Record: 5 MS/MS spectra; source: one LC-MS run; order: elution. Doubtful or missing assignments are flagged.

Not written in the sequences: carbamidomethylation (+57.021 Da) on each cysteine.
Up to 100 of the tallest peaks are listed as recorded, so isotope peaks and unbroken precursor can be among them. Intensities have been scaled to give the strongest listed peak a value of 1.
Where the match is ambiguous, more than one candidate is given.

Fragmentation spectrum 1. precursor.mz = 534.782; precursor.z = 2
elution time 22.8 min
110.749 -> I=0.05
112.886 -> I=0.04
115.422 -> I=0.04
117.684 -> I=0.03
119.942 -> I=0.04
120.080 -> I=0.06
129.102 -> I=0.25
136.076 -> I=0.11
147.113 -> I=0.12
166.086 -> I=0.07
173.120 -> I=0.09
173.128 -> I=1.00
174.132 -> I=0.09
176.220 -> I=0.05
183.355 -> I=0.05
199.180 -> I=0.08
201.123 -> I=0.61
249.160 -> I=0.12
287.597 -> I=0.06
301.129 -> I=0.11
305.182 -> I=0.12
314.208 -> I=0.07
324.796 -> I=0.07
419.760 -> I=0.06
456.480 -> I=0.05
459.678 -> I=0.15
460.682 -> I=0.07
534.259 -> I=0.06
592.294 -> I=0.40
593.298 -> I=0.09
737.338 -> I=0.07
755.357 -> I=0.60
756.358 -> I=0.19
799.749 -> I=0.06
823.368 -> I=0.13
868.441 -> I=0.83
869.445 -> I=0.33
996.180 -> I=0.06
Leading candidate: unknown

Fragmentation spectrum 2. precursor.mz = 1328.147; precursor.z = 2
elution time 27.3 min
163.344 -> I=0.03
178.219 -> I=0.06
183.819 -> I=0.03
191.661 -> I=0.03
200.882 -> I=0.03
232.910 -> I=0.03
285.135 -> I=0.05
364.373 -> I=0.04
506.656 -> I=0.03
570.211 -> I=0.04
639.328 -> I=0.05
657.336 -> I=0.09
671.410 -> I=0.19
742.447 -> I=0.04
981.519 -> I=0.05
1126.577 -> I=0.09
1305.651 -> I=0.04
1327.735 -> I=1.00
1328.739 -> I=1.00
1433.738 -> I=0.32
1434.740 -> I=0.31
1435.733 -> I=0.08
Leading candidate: no reliable match

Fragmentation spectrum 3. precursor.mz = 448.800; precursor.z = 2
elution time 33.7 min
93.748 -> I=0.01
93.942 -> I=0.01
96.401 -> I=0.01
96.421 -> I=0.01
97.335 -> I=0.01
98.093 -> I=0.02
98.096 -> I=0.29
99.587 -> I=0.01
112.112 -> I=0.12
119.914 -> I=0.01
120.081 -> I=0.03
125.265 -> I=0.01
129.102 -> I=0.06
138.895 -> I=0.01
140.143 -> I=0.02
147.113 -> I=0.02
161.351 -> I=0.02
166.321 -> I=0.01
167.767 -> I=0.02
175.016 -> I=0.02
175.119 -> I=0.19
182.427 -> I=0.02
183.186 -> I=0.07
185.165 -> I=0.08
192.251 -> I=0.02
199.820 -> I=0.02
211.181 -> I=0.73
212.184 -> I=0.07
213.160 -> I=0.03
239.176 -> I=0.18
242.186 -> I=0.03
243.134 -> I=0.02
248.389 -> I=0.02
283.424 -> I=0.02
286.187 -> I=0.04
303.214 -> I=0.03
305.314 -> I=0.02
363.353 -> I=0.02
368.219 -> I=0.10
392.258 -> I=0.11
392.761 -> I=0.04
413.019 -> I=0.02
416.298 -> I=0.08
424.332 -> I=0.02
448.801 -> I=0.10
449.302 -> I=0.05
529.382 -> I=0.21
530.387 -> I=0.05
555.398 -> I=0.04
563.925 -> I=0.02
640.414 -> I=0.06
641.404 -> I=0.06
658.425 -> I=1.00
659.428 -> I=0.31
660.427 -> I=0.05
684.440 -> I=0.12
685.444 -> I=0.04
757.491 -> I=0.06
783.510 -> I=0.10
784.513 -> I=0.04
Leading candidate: no peptide assigned

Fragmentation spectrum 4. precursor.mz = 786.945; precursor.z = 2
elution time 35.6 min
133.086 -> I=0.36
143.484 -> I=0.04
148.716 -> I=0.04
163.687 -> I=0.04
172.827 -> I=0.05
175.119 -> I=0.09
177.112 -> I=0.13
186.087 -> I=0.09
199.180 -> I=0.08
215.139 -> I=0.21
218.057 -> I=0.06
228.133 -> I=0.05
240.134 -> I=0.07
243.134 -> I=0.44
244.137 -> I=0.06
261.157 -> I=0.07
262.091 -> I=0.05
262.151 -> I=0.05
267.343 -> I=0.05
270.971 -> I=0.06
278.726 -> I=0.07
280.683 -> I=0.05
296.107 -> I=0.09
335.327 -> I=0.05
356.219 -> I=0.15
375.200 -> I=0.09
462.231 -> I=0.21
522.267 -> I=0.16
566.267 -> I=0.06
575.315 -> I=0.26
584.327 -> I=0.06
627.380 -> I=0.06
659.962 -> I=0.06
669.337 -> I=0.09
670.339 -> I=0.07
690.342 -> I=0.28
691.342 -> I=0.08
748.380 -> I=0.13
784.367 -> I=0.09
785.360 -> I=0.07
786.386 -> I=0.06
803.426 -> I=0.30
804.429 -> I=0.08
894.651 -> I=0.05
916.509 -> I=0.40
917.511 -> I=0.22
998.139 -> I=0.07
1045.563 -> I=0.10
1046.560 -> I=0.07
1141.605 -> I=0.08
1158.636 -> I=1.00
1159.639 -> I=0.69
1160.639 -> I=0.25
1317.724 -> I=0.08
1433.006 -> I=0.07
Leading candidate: none found

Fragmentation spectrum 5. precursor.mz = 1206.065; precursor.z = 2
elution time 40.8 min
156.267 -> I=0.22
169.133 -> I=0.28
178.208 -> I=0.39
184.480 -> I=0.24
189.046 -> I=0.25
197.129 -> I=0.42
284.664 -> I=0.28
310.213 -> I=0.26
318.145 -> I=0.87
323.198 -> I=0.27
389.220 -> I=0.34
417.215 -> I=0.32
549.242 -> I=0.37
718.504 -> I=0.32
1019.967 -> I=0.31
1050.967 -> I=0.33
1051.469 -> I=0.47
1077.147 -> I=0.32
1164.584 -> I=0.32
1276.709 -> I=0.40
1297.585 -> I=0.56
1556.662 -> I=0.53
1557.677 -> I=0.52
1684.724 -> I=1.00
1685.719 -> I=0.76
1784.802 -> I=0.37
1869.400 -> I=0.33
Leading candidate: unidentified
Some peaks fit a peptide that may have been co-isolated: VPIPGYVGASGDTYANLADMENR [z=2] - 197.129 b2; 310.213 b3; 549.242 y4; 1297.585 y11; 1556.662 y14; 1684.724 y16

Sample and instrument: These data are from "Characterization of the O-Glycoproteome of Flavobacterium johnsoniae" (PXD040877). organism=Flavobacterium johnsoniae UW101. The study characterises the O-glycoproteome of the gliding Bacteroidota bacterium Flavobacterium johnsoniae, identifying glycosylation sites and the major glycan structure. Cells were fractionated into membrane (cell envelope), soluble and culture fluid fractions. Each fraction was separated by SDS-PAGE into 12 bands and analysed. Experimental condition: strain: UW101; extract: SDS-PAGE gel bands, trypsin digest. Proteins were digested with trypsin. MS instrument: Orbitrap Fusion Lumos.